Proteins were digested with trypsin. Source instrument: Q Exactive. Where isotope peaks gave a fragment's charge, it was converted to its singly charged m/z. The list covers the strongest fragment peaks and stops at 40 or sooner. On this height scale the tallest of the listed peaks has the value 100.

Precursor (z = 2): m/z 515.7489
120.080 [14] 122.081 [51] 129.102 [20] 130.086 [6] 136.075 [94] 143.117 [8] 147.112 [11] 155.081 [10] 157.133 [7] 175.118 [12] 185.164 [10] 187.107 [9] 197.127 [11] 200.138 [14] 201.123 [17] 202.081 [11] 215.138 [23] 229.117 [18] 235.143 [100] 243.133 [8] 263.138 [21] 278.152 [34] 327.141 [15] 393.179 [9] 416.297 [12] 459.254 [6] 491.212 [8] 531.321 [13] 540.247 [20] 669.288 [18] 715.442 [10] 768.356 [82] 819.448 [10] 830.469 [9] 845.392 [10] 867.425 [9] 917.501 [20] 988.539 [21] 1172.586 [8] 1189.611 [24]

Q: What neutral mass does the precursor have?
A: Neutral mass = 2 × (m/z − 1.00728) = 1029.483 Da.

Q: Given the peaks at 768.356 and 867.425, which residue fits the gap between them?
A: With a residue mass of 99.068, valine (V) matches the gap of 99.069.

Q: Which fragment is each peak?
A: 120.080 = Imm-F | 129.102 = y1-H2O | 130.086 = y1-NH3 | 136.075 = Imm-Y | 147.112 = y1 | 201.123 = int(VE-CO) | 229.117 = int(VE) | 235.143 = a2 | 263.138 = b2 | 278.152 = y2 | 393.179 = y3 | 491.212 = int(VEFD) | 540.247 = y4 | 669.288 = y5 | 768.356 = y6 | 867.425 = y7

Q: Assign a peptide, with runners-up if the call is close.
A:
- YVVEFDMK: 0.99

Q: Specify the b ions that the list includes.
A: b2.

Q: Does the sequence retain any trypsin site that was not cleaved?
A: There are none.